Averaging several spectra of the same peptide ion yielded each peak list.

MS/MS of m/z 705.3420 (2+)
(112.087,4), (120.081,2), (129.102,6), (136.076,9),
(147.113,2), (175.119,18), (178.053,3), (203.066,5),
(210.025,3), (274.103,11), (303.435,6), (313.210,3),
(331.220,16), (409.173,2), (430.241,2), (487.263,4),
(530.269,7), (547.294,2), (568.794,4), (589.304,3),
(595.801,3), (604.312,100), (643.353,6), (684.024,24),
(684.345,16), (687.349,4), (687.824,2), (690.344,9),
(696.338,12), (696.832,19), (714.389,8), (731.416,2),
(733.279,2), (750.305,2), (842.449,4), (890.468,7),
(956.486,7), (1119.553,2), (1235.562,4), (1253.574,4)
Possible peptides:
1) SDAYNQALSERR | almost certain
Modifications: none
Calculated monoisotopic mass: 1408.6695 Da
Share of listed intensity explained: 73%
Bond coverage: 9 of 11
Order taken from the database: S1-D2, S9-E10
Matched peaks:
(112.087,4) Imm-R-NH3, (120.081,2) ?, (129.102,6) ?, (136.076,9) Imm-Y,
(147.113,2) ?, (175.119,18) y1, (178.053,3) ?, (203.066,5) b2,
(210.025,3) ?, (274.103,11) b3, (303.435,6) ?, (313.210,3) y2-H2O,
(331.220,16) y2, (409.173,2) ?, (430.241,2) y7++, (487.263,4) y8++,
(530.269,7) y4-NH3, (547.294,2) y4, (568.794,4) y9++, (589.304,3) ?,
(595.801,3) y10-NH3++, (604.312,100) y10++, (643.353,6) y5-NH3, (684.024,24) ?,
(684.345,16) ?, (687.349,4) ?, (687.824,2) ?, (690.344,9) ?,
(696.338,12) precursor-H2O++, (696.832,19) precursor-NH3++, (714.389,8) y6-NH3, (731.416,2) y6,
(733.279,2) b7-NH3, (750.305,2) b7, (842.449,4) y7-NH3, (890.468,7) ?,
(956.486,7) y8-NH3, (1119.553,2) y9-NH3, (1235.562,4) b11, (1253.574,4) ?

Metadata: The biological material was derived from Escherichia coli. Fragmentation: HCD.